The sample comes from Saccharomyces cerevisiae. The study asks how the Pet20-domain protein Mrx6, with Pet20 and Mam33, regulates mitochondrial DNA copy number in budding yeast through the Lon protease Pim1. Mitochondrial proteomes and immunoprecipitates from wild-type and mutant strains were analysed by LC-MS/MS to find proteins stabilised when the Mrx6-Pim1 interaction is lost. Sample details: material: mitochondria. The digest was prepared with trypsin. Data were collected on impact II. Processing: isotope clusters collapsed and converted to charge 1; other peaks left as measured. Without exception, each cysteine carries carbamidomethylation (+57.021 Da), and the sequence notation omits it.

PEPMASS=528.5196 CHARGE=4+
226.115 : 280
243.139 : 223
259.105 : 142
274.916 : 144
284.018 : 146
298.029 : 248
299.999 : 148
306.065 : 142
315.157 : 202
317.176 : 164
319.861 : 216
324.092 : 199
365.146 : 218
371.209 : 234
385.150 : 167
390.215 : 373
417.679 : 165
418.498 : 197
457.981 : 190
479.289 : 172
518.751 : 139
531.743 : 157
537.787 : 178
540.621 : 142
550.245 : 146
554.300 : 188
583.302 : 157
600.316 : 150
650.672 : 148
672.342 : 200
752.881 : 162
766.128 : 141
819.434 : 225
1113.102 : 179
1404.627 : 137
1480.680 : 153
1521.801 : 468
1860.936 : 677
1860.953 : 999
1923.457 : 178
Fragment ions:
y3 +SQR	390.22
y13	1521.80
y16 +PQN	1860.95
b13	1480.68
y6-H2O++	371.21
y13-NH3++	752.88
First choice: YSPQNPRPFAGHQQISQR (confidence 60%)